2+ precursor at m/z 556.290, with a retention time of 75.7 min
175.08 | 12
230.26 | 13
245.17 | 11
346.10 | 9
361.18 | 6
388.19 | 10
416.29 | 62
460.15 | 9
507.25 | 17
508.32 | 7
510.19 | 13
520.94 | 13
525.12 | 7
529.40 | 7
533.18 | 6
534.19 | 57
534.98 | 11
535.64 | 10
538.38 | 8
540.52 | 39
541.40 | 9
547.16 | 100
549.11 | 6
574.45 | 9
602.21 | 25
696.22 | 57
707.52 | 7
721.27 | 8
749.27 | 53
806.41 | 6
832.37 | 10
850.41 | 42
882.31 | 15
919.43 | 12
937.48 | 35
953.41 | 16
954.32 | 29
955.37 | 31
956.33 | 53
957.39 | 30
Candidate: [TMT6plex]-GEWFTSR
Estimated probability: 99%
Other candidates: nothing close
Theoretical neutral mass: 1110.5661 Da | Explained intensity: 53% | Bonds covered: 5 of 6 | Source protein: Serine/threonine-protein phosphatase 2A 65 kDa regulatory subunit A beta (PAPYR_3835, A0ABQ8ULQ0) | Measured neutral mass: 1110.565 Da | Order not fixed by the main ion series: G1-E2
Fragment assignments: y(1) (175.08), y(2)-NH3 (245.17), y(3)-NH3 (346.10), a(2) (388.19), b(2) (416.29), y(4) (510.19), p-H2O++ (547.16), a(3) (574.45), b(3) (602.21), y(5) (696.22), a(4) (721.27), b(4) (749.27), b(5)-H2O (832.37), b(5) (850.41), b(6)-H2O (919.43), b(6) (937.48)

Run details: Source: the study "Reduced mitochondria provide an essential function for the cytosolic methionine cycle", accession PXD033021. The sample is from Paratrimastix pyriformis. Conditions of this sample: material: cells; tmt channels: differential centrifugation subcellular fractions (LOPIT). Cleavage enzyme: trypsin. Instrument and fragmentation method: Orbitrap Fusion, CID. Fragment masses are of low resolution, good to about 0.5 m/z.